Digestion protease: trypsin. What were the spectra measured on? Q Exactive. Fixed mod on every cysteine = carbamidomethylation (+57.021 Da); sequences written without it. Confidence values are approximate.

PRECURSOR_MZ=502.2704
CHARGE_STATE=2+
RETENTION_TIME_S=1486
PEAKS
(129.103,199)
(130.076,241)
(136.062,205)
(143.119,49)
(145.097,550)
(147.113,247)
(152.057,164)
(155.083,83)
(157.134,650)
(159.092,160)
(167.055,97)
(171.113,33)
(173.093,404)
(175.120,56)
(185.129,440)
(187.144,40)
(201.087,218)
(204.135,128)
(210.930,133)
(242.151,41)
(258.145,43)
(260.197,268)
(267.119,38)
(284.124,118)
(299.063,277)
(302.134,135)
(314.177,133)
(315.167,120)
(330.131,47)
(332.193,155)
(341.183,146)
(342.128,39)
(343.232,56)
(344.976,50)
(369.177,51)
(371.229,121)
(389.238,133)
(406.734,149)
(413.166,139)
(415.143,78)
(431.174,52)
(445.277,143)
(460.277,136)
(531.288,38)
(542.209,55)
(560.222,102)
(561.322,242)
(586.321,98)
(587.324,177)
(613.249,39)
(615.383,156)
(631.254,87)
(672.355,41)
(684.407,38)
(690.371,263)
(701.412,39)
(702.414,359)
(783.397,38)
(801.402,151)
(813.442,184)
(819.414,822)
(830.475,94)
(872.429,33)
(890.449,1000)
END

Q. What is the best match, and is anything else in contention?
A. IAEETAELK
How sure: near certain

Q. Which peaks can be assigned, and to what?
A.
m/z 890.449: y(8)
m/z 819.414: y(7)
m/z 157.134: a(2)
m/z 185.129: b(2)
m/z 260.197: y(2)
m/z 690.371: y(6)
m/z 147.113: y(1)
m/z 561.322: y(5)
m/z 201.087: int(AE)
m/z 129.103: y(1)-H2O
m/z 801.402: y(7)-H2O
m/z 460.277: y(4)
m/z 302.134: int(ETA)
m/z 314.177: b(3)
m/z 389.238: y(3)
m/z 371.229: y(3)-H2O
m/z 284.124: int(ETA-H2O)
m/z 330.131: int(AEE)
m/z 672.355: y(6)-H2O
m/z 872.429: y(8)-H2O
Another precursor seems to contribute: TAQSGLLQGK, charge 2, m/z 501.78; its peaks: b(2) 173.093, y(2) 204.135, y(3) 332.193, y(4) 445.277, y(6) 615.383, y(7) 702.414, y(8) 830.475